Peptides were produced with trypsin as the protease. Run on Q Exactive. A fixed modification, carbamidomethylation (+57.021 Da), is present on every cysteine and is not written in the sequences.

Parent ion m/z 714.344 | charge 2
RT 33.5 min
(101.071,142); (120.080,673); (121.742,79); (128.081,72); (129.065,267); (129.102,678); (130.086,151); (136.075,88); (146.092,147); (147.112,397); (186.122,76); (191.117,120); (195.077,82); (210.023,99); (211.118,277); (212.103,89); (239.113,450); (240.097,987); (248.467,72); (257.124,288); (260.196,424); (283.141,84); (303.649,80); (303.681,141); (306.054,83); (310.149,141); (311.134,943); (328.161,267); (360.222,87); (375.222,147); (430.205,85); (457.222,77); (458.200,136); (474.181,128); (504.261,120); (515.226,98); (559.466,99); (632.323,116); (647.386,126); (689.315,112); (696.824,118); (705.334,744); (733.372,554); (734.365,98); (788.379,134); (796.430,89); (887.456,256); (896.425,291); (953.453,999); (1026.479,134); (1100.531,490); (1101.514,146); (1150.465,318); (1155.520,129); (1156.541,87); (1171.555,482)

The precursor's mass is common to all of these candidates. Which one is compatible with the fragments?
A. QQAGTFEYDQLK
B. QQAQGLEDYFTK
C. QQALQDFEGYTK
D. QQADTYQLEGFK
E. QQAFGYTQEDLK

It is E, QQAFGYTQEDLK.

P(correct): 99%
Fragment assignments: a1 101.071, imm(F) 120.080, y1-H2O 129.102, y1-NH3 130.086, imm(Y) 136.075, y1 147.112, b2-H2O 239.113, b2-NH3 240.097, b2 257.124, y2 260.196, b3-H2O 310.149, b3-NH3 311.134, b3 328.161, y3 375.222, b4-H2O 457.222, b4-NH3 458.200, internal-TQED 474.181, y4 504.261, b5-NH3 515.226, y5 632.323, precursor-H2O^2 705.334, y6 733.372, y7 896.425, y8 953.453, y9 1100.531, b10-H2O 1150.465, y10 1171.555